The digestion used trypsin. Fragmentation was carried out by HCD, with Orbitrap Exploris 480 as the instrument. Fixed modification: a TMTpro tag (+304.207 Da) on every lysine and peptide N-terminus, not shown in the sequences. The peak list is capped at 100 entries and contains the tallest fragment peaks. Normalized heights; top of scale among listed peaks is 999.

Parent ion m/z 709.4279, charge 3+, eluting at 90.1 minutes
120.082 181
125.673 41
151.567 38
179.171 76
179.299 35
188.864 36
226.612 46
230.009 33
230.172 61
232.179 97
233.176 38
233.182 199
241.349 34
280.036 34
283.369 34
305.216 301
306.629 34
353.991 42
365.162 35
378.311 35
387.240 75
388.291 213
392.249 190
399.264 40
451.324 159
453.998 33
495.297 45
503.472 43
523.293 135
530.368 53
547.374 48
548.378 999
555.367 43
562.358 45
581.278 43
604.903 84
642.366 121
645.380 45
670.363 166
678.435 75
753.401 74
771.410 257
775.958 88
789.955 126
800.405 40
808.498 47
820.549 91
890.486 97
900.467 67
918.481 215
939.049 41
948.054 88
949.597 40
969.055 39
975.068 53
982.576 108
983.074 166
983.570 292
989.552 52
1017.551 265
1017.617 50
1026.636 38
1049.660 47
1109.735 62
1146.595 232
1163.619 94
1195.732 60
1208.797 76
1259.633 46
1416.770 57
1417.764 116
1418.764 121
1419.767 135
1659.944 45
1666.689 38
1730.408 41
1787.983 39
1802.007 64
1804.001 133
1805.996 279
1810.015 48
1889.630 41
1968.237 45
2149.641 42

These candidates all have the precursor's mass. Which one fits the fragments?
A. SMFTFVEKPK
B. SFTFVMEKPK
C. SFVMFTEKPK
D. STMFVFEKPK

Pick A, SMFTFVEKPK. Ion types: b and y; matched: 15 for A, 8 for B, 8 for C and 10 for D.

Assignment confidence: firm
Peak assignments: y1+ +K = 451.324, y2+ +P = 548.378, y4+ +EK = 1109.735, y4++ = 555.367, y5+ +V = 1208.797, y5++ = 604.903, y6++ +F = 678.435, b1+ +S = 392.249, b2+ +M = 523.293, b3+ +F = 670.363, b4+ +T = 771.410, b5+ +F = 918.481, b6+ +V = 1017.551, b7+ +E = 1146.595, b8++ +K = 789.955, y2-H2O+ = 530.368, b4-H2O+ = 753.401, b5-H2O+ = 900.467, a2+ = 495.297, a3+ = 642.366, a5+ = 890.486, a6+ = 989.552, internal-EK = 562.358, internal-FVEK = 808.498, Imm-F = 120.082, whole tag = 305.216